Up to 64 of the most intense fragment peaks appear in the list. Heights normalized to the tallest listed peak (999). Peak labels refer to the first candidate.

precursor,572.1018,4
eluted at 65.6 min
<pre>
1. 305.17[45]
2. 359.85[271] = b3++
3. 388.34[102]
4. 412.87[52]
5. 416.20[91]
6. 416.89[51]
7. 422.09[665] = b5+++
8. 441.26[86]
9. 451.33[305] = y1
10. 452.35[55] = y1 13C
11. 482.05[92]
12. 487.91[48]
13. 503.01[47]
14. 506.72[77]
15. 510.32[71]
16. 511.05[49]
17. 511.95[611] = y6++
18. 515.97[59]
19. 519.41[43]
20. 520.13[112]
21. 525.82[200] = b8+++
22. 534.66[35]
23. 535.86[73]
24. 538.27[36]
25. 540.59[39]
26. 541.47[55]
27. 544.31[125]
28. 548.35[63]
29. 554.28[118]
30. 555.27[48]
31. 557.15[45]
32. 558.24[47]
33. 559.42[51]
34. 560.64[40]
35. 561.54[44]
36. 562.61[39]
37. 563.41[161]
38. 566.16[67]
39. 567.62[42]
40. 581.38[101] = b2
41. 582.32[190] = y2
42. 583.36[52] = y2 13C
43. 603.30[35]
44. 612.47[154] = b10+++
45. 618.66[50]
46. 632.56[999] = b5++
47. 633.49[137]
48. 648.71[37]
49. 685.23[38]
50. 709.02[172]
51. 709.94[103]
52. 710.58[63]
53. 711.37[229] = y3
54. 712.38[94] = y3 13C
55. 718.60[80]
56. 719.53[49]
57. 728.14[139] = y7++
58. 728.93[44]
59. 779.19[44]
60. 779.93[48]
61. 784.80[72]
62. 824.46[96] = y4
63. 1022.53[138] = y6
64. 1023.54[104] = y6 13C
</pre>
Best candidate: [+304.2071]-YLHLK[+304.2071]PTIEMK[+304.2071] - very high, 99%
PTMs: a TMTpro tag on the N-terminus, a TMTpro tag on K5 and a TMTpro tag on K11
Monoisotopic mass: 2284.3799 Da
Mass error: -0.8 ppm
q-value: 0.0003
Precursor neutral mass: 2284.378 Da
Order taken from the database: Y1-L2, P6-T7

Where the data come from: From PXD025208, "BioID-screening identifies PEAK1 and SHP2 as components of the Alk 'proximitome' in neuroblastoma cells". Sampled organism(s): Homo sapiens. Recorded for this sample: strain: neuroblastoma cell line expressing inducible ALK-BirA*; material: cells; extract: streptavidin pull-down of biotinylated proteins. Digestion protease: trypsin. Instrument: Orbitrap Fusion Lumos; fragmentation: CID. MS2 resolution: low (0.5 m/z tolerance).